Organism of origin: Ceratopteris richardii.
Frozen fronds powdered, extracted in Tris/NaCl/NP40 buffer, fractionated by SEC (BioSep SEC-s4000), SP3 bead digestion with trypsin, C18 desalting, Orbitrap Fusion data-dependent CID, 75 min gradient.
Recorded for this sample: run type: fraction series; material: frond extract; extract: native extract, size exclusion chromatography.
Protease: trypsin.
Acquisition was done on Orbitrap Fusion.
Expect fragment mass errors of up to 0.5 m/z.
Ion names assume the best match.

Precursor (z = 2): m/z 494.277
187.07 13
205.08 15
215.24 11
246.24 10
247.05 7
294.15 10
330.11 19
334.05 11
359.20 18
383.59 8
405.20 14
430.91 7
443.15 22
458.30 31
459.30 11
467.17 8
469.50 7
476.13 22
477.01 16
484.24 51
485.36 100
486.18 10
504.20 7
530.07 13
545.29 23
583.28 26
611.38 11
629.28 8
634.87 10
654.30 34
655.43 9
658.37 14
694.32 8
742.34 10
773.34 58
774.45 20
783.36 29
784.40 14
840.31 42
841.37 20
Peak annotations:
a2	187.07
y2	246.24
b3	330.11
y3	359.20
b4	443.15
y4	458.30
y4 isotope	459.30
parent-H2O 2+	485.36
b5	530.07
y5	545.29
b6	629.28
y6	658.37
b7	742.34
y7	773.34
y7 isotope	774.45
Suggested sequence: DVDLSVLAR (near certain, 99%)
Formula: C42H74N12O15
Theoretical neutral mass: 986.5397 Da